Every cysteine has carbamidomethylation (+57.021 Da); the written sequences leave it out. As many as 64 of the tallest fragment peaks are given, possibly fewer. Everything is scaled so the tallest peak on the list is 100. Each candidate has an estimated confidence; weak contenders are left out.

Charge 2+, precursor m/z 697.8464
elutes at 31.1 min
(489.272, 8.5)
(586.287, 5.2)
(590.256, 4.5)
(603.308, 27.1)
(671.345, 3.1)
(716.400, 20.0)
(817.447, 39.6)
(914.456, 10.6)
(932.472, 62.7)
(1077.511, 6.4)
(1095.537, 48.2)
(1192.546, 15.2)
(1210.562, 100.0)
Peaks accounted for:
| m/z | ion |
|---|---|
| 489.272 | y4 |
| 586.287 | y5-NH3 |
| 603.308 | y5 |
| 716.400 | y6 |
| 817.447 | y7 |
| 914.456 | y8-H2O |
| 932.472 | y8 |
| 1077.511 | y9-H2O |
| 1095.537 | y9 |
| 1192.546 | y10-H2O |
| 1210.562 | y10 |
Sequence: ALDYDTLNENVK (95%)
PTMs: none
Monoisotopic mass: 1393.6725 Da
Bonds covered: 7 of 11
From protein: Glutamate--glyoxylate aminotransferase 1 (GGAT1, Q9LR30)
Protein positions: 5-16
Residues the ladder does not order: A1-L2, E9-K12

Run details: The sample analysed here came from Arabidopsis thaliana. Experimental condition: strain: Col-0; time: 2.5 weeks growth; medium: soil, 16 hour photoperiod. Digest: trypsin. Which instrument? Q Exactive.